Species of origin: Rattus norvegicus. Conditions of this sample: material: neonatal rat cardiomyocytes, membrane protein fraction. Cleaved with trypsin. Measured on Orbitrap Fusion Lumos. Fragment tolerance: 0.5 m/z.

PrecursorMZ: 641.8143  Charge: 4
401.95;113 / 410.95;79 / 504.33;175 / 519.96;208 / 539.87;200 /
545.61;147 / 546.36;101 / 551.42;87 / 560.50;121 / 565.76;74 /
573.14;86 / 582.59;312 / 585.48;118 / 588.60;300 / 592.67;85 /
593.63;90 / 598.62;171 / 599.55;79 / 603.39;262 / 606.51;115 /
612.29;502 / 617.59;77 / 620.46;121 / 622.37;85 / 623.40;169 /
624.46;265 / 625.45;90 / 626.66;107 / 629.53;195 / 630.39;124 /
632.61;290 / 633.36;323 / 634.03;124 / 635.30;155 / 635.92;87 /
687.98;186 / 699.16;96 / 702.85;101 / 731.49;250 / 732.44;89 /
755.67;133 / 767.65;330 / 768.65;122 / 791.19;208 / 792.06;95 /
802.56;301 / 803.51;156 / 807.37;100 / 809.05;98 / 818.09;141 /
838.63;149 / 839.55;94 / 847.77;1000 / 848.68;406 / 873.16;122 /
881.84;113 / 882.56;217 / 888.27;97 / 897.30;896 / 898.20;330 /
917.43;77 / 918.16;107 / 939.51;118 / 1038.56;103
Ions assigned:
b7 2+: 410.95
y4: 504.33
y15 3+: 582.59
y5: 603.39
b16 3+: 612.29
b12 2+: 702.85
y6: 731.49
y6 isotope: 732.44
b13 2+: 767.65
y7: 802.56
y7 isotope: 803.51
b14 2+: 818.09
y15 2+ or b15-H2O 2+: 873.16
b16 2+: 917.43
Top hit: HHSENQSLDRVTETQAQVDELK (confidence 90%)
Calculated mass: 2563.2263 Da; Mass error: +0.7 ppm; Explained intensity: 24%; Cleavages seen: 8 of 21; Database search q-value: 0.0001; Neutral mass: 2563.228 Da; Order not fixed by the main ion series: H1-S7, L8-T12, D19-K22